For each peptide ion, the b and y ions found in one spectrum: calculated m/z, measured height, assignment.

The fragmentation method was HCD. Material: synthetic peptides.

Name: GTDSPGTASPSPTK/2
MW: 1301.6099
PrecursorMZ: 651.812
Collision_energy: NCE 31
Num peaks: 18
147.113 107 y1
159.076 212 b2
248.160 52 y2
274.103 119 b3
345.213 175 y3
361.135 242 b4
458.188 33 b5
471.748 661 y10^2+
515.264 195 y11^2+
529.298 248 y5
616.330 227 y6
687.367 174 y7
774.326 39 b9
788.415 85 y8
845.436 310 y9
942.489 999 y10
1029.521 94 y11
1144.548 96 y12

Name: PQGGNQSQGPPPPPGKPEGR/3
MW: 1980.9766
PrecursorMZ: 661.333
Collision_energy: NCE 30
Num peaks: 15
226.119 205 b2
232.140 180 y2
419.233 408 y8^2+
458.236 195 y4
467.759 290 y9^2+
516.285 352 y10^2+
564.812 324 y11^2+
582.263 166 b6
593.322 211 y12^2+
740.405 596 y7
837.458 690 y8
854.375 599 b9
878.940 484 y18^2+
934.510 999 y9
1031.563 596 y10

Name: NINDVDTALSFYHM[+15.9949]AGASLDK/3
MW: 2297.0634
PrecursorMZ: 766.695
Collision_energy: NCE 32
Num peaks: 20
147.113 735 y1
228.134 999 b2
262.140 304 y2
375.224 194 y3
457.204 208 b4
462.256 273 y4
590.314 182 y6
661.352 389 y7
671.808 140 y12^2+
763.869 176 y14^2+
808.387 199 y8
814.393 206 y15^2+
819.367 110 b14^2+
871.906 320 y16^2+
921.441 227 y17^2+
945.446 379 y9
1108.509 177 y10
1255.578 258 y11
1342.610 404 y12
1455.694 177 y13

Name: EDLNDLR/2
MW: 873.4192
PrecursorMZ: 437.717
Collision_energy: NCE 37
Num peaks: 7
175.119 262 y1
245.077 69 b2
288.203 999 y2
403.230 150 y3
517.273 277 y4
630.357 134 y5
745.384 37 y6

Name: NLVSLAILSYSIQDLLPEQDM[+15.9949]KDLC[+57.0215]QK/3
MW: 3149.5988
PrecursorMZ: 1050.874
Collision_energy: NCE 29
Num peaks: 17
147.113 82 y1
228.134 999 b2
327.203 904 b3
414.235 237 b4
527.319 131 b5
548.286 223 y4
598.356 543 b6
704.316 470 y11^2+
711.440 394 b7
995.485 252 y16^2+
1039.001 275 y17^2+
1120.532 154 y18^2+
1164.048 528 y19^2+
1220.590 522 y20^2+
1277.132 194 y21^2+
1312.651 199 y22^2+
1407.624 833 y11

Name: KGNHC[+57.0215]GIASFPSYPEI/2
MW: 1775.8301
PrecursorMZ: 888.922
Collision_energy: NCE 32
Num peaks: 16
261.145 56 y2
358.197 999 y3
437.226 62 b4
463.219 78 b9^2+
521.261 141 y4
536.753 119 b10^2+
597.256 64 b5
628.796 47 b12^2+
705.345 114 y6
710.327 48 b13^2+
767.362 92 b7
838.399 116 b8
925.431 64 b9
1072.499 306 b10
1256.584 49 b12
1419.647 140 b13